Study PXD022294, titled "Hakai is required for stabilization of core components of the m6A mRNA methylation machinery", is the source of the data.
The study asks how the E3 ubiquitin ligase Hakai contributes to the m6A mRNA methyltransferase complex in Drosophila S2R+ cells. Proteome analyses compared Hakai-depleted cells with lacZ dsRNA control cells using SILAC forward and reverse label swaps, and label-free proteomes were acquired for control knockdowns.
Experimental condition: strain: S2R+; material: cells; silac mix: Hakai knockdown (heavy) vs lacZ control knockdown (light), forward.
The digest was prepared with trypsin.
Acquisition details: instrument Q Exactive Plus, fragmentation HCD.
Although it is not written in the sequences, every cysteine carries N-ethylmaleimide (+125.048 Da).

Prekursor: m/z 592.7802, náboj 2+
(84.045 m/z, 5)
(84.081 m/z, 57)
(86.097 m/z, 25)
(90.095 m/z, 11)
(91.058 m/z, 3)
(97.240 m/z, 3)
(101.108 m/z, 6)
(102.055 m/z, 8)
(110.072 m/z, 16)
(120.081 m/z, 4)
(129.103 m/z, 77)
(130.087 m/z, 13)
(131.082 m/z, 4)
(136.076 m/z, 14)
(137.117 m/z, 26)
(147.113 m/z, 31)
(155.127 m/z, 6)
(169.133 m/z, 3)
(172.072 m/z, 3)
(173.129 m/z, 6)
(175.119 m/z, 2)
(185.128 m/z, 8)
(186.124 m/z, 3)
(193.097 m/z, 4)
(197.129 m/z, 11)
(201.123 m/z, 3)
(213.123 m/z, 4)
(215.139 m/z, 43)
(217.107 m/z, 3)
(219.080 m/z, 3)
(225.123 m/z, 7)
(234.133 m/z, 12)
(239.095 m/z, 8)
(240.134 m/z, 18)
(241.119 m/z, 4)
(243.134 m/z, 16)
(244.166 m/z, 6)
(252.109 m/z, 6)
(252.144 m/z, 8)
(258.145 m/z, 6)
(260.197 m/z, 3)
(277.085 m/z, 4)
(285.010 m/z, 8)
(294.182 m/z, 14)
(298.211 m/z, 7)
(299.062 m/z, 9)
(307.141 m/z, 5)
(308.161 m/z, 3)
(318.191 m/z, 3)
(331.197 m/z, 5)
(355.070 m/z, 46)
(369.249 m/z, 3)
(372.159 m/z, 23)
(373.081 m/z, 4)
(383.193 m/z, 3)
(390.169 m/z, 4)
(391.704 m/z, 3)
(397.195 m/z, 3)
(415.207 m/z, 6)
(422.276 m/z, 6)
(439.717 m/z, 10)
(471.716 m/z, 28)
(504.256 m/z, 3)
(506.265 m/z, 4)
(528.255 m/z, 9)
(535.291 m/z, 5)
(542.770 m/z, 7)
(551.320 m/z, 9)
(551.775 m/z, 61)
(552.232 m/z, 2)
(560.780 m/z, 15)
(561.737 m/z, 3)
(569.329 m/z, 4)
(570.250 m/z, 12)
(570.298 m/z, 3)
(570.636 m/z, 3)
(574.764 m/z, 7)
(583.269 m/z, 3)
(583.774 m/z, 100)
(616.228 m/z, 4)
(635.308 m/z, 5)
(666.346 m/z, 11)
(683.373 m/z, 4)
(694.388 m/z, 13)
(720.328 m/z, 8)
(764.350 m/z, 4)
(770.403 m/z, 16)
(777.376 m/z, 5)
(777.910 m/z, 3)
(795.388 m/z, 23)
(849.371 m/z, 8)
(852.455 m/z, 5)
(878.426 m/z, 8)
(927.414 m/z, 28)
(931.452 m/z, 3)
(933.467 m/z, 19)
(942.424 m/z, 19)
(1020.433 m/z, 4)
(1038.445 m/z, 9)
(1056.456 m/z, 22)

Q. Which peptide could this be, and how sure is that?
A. ELM[Oxidation]EDEKFK (confidence 99%)

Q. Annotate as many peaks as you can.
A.
84.045: immonium E-H2O
84.081: immonium K-NH3
86.097: immonium L/I
101.108: immonium K
102.055: a1
120.081: immonium F
129.103: y1-H2O
130.087: y1-NH3
147.113: y1
215.139: a2
225.123: b2-H2O
243.134: b2
294.182: y2
372.159: b3-H2O
390.169: b3
422.276: y3
439.717: y7-CH4SO^2
471.716: y7^2
528.255: y8^2
551.320: y4
560.780: parent-CH4SO^2
583.774: parent-H2O^2
616.228: b5-H2O
666.346: y5
777.376: y6-H2O
795.388: y6
878.426: y7-CH4SO
942.424: y7
1020.433: b8-H2O
1038.445: b8

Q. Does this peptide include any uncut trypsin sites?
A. Cleavage was missed after K7, for a total of 1.

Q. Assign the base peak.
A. m/z 583.774 corresponds to parent-H2O^2, i.e. the whole peptide after loss of water.

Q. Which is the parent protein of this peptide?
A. Luciferin 4-monooxygenase (Dmel\CG6178, Q9VCC6), residues 169 to 177.